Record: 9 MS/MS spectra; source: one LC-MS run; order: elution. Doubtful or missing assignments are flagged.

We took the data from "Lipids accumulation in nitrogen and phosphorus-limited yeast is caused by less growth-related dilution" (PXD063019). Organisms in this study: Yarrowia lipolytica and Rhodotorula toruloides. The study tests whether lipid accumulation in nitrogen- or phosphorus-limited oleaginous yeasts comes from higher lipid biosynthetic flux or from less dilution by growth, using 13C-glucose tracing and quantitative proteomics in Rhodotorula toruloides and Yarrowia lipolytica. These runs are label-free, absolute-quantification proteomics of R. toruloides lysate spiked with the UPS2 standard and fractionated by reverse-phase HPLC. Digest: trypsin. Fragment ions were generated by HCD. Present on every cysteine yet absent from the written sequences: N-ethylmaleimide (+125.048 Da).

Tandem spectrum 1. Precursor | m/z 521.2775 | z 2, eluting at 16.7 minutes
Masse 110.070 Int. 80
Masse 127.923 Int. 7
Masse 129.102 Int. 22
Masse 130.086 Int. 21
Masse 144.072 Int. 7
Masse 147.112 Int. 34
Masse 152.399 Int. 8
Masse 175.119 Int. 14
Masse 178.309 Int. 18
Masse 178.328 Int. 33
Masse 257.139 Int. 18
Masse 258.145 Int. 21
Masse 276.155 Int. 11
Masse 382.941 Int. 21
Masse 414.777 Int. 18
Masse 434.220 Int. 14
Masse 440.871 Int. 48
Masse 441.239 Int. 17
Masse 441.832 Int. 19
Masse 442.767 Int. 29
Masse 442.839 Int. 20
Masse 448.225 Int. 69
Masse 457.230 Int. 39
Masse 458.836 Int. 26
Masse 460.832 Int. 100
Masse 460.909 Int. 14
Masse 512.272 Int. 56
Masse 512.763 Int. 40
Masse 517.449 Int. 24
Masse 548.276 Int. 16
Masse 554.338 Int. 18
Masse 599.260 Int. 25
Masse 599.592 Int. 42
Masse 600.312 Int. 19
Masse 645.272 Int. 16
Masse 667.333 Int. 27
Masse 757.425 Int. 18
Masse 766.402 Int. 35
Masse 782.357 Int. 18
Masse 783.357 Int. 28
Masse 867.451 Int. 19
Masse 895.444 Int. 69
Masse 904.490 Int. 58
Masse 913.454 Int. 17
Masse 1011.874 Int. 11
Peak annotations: 110.070 -> immonium H | 129.102 -> y1-H2O | 130.086 -> y1-NH3 | 147.112 -> y1 | 257.139 -> a2 | 258.145 -> y2-H2O | 276.155 -> y2 | 441.239 -> b3 | 448.225 -> b7 2+ | 512.272 -> precursor-H2O 2+ | 512.763 -> precursor-NH3 2+ | 667.333 -> b5 | 757.425 -> y6 | 766.402 -> b6 | 867.451 -> a7 | 895.444 -> b7 | 904.490 -> y7
Match: HFRPEVEK
ID confidence: probable, 90%
Also possible: none
Calculated monoisotopic mass: 1040.5403 Da

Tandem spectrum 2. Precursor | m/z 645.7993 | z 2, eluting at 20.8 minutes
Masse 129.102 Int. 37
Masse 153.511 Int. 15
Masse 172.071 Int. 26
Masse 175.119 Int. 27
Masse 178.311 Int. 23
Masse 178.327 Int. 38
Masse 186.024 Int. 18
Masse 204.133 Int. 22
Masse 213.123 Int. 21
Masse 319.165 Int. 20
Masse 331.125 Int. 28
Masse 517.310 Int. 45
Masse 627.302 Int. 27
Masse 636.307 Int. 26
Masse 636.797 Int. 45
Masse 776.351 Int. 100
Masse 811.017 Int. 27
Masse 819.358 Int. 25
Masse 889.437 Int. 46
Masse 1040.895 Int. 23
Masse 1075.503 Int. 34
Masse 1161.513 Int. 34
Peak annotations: 175.119 -> y1 | 331.125 -> b3 | 636.797 -> precursor-H2O 2+ | 776.351 -> y7 | 889.437 -> y8 | 1075.503 -> y10
Match: TNDALGASEEQR
ID confidence: probable, 90%
Also possible: none
Calculated monoisotopic mass: 1289.5848 Da
Protein: BY PROTMAP: gi|472584903|gb|EMS22478.1| tRNA binding protein [Rhodosporidium toruloides NP11] gi|647400962|emb|CDR46849.1| RHTO0S13e02520g1_1 [Rhodosporidium toruloides] (FGENESH: predicted gene_16.162, A0A0K3CS06)
Residues: 65-76
Species: Rhodotorula toruloides

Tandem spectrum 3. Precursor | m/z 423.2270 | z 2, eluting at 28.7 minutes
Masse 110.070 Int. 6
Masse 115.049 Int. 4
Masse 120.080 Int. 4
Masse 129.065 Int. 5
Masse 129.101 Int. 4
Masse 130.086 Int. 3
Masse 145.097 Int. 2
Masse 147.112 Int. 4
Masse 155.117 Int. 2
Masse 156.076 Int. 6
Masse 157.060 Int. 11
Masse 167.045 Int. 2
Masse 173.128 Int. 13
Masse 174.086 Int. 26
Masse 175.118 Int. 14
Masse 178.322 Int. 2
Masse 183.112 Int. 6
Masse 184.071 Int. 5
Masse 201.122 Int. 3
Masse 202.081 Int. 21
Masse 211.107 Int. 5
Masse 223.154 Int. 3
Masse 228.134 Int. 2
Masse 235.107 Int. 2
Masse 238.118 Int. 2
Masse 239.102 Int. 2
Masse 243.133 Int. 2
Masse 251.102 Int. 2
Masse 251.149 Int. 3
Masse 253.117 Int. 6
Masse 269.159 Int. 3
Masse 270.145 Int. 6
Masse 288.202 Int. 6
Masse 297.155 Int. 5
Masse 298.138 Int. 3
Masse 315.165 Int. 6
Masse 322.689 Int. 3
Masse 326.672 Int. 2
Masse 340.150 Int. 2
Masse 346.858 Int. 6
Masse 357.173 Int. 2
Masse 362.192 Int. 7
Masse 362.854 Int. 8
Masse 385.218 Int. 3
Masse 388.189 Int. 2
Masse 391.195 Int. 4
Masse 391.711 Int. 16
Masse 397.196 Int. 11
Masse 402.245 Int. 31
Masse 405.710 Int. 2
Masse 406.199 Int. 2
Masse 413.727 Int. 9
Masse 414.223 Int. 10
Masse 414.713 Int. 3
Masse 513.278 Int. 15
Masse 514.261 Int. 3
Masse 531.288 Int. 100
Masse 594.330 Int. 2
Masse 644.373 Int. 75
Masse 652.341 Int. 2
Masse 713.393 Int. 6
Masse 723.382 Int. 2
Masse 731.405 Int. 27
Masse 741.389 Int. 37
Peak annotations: 173.128 -> int(SL-CO) | 174.086 -> a2 | 175.118 -> y1 | 183.112 -> int(SL-H2O) | 184.071 -> b2-H2O | 201.122 -> int(SL) | 202.081 -> b2 | 228.134 -> int(NL) | 243.133 -> int(LE) | 288.202 -> y2 | 297.155 -> b3-H2O | 298.138 -> b3-NH3 | 315.165 -> b3 | 322.689 -> y5 2+ | 357.173 -> int(LEN) | 385.218 -> y3-NH3 | 402.245 -> y3 | 414.223 -> precursor-H2O 2+ | 414.713 -> precursor-NH3 2+ | 513.278 -> y4-H2O | 514.261 -> y4-NH3 | 531.288 -> y4 | 644.373 -> y5 | 713.393 -> y6-H2O | 731.405 -> y6
Match: NSLENLR
ID confidence: probable, 95%
Also possible: none
Calculated monoisotopic mass: 844.4403 Da

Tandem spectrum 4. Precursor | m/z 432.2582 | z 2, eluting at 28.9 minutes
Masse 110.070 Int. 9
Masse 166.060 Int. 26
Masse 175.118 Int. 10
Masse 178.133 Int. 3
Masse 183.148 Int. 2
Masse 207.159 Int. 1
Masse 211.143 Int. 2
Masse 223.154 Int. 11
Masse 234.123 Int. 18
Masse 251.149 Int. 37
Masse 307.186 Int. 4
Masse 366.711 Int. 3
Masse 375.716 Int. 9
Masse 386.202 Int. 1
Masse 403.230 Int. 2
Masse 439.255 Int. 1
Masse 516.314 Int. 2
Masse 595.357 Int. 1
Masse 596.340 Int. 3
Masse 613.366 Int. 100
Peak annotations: 110.070 -> immonium H | 175.118 -> y1 | 183.148 -> int(PI-CO) | 211.143 -> int(PI) | 223.154 -> a2 | 251.149 -> b2 | 307.186 -> y5 2+ | 366.711 -> y6-H2O 2+ | 375.716 -> y6 2+ | 386.202 -> y3-NH3 | 403.230 -> y3 | 439.255 -> int(PIID) | 516.314 -> y4 | 595.357 -> y5-H2O | 596.340 -> y5-NH3 | 613.366 -> y5
Match: IHPIIDR
ID confidence: probable, 90%
Also possible: none
Calculated monoisotopic mass: 862.5025 Da

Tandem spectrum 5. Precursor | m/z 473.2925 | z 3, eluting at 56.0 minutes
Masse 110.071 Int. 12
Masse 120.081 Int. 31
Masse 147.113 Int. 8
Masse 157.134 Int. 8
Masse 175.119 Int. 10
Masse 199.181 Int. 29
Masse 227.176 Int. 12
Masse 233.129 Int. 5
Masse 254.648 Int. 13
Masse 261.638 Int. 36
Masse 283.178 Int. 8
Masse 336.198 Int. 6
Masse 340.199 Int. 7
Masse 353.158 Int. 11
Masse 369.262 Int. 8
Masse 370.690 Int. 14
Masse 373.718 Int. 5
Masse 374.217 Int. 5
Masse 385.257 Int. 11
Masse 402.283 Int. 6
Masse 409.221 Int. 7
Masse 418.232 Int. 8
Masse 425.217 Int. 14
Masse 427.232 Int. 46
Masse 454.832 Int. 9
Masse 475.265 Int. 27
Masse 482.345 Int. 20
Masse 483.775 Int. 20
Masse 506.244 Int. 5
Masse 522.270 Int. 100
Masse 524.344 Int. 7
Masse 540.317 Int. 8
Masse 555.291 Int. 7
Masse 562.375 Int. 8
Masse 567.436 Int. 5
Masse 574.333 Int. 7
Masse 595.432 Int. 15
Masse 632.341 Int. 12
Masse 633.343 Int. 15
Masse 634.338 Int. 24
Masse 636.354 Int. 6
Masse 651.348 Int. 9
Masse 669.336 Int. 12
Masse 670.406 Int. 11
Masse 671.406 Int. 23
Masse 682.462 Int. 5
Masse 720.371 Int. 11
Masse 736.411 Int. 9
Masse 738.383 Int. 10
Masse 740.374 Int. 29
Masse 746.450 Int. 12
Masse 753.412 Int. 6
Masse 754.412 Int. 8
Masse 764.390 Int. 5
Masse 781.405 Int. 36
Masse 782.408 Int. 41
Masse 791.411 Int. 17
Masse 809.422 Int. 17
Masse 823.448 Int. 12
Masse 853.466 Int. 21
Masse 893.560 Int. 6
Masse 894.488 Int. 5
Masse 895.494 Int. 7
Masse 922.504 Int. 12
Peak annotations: -
Match: unidentified

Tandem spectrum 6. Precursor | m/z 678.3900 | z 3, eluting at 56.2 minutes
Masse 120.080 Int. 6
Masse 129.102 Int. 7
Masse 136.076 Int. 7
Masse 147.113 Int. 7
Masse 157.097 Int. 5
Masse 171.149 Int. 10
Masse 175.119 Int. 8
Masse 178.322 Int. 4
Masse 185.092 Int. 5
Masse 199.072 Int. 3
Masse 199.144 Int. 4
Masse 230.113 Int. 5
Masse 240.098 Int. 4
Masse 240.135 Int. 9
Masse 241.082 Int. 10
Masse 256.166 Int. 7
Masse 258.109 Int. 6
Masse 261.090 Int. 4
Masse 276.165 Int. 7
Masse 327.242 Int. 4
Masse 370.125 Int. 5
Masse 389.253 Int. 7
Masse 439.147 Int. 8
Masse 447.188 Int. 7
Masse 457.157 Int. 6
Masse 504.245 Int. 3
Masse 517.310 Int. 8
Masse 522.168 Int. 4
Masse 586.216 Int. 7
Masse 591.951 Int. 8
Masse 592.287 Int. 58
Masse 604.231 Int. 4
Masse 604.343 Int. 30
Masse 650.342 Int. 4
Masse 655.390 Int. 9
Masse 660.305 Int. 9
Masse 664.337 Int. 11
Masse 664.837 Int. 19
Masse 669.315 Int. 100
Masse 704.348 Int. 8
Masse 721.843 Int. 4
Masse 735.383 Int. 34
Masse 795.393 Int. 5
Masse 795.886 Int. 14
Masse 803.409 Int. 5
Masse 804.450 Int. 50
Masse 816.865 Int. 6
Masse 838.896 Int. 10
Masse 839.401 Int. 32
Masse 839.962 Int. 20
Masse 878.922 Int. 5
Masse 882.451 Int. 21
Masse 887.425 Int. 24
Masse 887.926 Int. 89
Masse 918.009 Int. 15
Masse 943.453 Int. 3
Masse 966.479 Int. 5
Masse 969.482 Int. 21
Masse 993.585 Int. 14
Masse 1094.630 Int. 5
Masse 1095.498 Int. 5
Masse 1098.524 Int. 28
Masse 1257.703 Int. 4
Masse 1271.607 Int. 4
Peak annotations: 129.102 -> y1-H2O | 136.076 -> immonium Y | 147.113 -> y1 | 171.149 -> a2 | 199.144 -> b2 | 256.166 -> b3 | 655.390 -> y6 | 804.450 -> y15 2+ | 839.962 -> y16 2+ | 918.009 -> y18 2+ | 993.585 -> y9 | 1094.630 -> y10 | 1257.703 -> y11
Match: VVGVAPGPVYTPLQPASRPK
ID confidence: probable, 90%
Also possible: none
Calculated monoisotopic mass: 2032.1469 Da
Probably co-isolated: QEESFMSQLTR (2+, m/z 678.32): 175.119 -> y1 | 258.109 -> b2 | 276.165 -> y2 | 389.253 -> y3 | 517.310 -> y4 | 604.343 -> y5 | 735.383 -> y6 | 882.451 -> y7 | 969.482 -> y8 | 1098.524 -> y9

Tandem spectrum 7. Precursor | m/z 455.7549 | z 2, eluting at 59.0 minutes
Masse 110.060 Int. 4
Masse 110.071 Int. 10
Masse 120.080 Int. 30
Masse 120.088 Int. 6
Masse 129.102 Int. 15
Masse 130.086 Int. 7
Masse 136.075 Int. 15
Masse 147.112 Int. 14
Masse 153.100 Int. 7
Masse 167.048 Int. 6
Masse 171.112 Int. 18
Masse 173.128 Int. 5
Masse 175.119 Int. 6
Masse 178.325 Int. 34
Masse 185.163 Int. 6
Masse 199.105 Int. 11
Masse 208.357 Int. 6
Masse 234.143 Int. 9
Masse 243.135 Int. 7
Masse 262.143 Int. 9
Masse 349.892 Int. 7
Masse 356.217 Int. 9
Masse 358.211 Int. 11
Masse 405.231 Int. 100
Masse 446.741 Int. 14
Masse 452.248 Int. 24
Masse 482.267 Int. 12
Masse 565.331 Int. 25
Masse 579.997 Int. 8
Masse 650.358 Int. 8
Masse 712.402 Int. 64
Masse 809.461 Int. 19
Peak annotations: 120.080 -> immonium F | 129.102 -> y1-H2O | 130.086 -> y1-NH3 | 147.112 -> y1 | 171.112 -> a2 | 199.105 -> b2 | 234.143 -> y2 | 358.211 -> int(PFL) | 405.231 -> y7 2+ | 446.741 -> precursor-H2O 2+ | 452.248 -> y4 | 565.331 -> y5 | 712.402 -> y6 | 809.461 -> y7
Match: TPFLFASK
ID confidence: probable, 95%
Also possible: none
Calculated monoisotopic mass: 909.4960 Da

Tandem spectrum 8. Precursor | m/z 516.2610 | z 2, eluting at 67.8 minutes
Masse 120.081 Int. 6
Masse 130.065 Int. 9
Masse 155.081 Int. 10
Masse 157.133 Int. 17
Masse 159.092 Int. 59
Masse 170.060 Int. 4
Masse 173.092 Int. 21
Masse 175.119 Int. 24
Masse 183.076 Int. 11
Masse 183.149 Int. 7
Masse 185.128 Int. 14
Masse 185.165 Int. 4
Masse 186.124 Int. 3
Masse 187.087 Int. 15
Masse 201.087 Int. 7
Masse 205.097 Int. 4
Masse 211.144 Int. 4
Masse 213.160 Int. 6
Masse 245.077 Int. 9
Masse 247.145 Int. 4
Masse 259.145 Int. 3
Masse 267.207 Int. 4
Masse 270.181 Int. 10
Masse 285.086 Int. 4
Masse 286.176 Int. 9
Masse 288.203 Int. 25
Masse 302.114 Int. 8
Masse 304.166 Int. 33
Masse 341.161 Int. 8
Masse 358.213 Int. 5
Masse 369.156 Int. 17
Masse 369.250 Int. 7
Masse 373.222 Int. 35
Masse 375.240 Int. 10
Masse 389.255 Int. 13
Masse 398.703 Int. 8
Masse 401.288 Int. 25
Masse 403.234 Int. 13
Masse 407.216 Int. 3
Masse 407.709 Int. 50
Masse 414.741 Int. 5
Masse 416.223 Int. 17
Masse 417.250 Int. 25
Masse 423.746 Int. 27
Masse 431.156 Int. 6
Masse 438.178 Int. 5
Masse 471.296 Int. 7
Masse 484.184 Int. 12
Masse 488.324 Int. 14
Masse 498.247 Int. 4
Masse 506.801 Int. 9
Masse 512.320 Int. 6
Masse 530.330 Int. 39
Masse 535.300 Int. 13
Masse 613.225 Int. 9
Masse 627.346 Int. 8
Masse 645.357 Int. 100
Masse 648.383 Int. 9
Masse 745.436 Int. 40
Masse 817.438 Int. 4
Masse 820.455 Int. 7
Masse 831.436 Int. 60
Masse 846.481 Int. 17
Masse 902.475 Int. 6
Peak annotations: 159.092 -> immonium W | 173.092 -> a2 | 175.119 -> y1 | 183.076 -> b2-H2O | 201.087 -> b2 | 245.077 -> int(DE) | 288.203 -> y2 | 302.114 -> int(WD) | 369.156 -> b3-H2O | 401.288 -> y3 | 407.216 -> y6-H2O 2+ | 407.709 -> y6-NH3 2+ | 416.223 -> y6 2+ | 431.156 -> int(WDE) | 484.184 -> b4-H2O | 512.320 -> y4-H2O | 530.330 -> y4 | 613.225 -> b5-H2O | 627.346 -> y5-H2O | 645.357 -> y5 | 831.436 -> y6 | 902.475 -> y7
Match: EAWDELLR
ID confidence: confident, 98%
Also possible: none
Calculated monoisotopic mass: 1030.5084 Da
Protein: BY PROTMAP: gi|472581682|gb|EMS19405.1| caffeoyl-CoA O-methyltransferase [Rhodosporidium toruloides NP11] gi|647398355|emb|CDR42194.1| RHTO0S06e10814g1_1 [Rhodosporidium toruloides] (FGENESH: predicted gene_3.613, A0A0K3CGM6)
Residues: 74-81
Species: Rhodotorula toruloides

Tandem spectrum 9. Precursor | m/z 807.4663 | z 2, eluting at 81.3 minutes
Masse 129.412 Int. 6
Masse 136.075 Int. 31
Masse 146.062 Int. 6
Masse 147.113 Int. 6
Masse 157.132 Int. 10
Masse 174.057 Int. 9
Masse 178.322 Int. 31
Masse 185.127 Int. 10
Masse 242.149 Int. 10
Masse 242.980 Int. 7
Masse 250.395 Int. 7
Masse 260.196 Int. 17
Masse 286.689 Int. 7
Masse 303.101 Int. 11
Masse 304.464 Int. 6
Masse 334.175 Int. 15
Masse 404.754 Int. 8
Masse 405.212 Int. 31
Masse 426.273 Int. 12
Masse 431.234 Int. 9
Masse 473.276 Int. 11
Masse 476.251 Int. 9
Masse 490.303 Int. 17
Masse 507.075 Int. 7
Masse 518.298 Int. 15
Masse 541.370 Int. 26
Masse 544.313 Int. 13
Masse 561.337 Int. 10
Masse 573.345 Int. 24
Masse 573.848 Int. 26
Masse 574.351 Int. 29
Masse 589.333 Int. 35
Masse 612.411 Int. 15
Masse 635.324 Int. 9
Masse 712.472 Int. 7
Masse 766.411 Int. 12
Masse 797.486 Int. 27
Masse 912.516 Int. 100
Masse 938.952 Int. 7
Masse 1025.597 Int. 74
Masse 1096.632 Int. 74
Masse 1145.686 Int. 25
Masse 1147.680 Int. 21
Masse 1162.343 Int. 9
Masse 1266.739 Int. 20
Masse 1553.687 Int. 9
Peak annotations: -
Match: unidentified